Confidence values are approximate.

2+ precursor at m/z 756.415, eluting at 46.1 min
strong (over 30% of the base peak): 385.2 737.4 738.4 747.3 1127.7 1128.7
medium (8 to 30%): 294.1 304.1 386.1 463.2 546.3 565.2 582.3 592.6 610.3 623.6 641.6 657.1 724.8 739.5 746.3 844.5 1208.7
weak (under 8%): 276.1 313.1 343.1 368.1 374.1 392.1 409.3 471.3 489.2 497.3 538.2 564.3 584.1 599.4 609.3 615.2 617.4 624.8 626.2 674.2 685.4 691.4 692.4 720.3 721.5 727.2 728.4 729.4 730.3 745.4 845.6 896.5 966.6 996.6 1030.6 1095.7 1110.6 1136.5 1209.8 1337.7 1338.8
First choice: RIDPNKLELEER [95%]
Monoisotopic mass: 1510.8104 Da; Intensity explained: 47%; Neutral mass: 1510.815 Da
Peaks accounted for: y2 = 304.1, y4 = 546.3, y8 = 1030.6, y9 = 1127.7, y9++ = 564.3, b3 = 385.2, b8 = 966.6, b10 = 1208.7, y9-NH3 = 1110.6, b3-NH3 = 368.1, p-H2O++ = 747.3, b3 M+1 = 386.1, y9 M+1 = 1128.7, b10 M+1 = 1209.8

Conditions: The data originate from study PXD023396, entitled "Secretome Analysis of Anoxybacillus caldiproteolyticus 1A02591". Source organism: Thermaerobacillus caldiproteolyticus. Conditions of this sample: strain: 1A02591; material: culture supernatant (secretome); medium: casein medium (0.3% casein, 0.2% yeast extract, artificial seawater, pH 7.5); time: 12 h growth at 55°C; extract: TCA/acetone precipitated proteins, trypsin digest; genome: JAEILW000000000. Protein digestion was performed with trypsin. Acquisition details: instrument LTQ Orbitrap Elite, fragmentation CID. The fragment scans are low resolution (about ±0.5 m/z).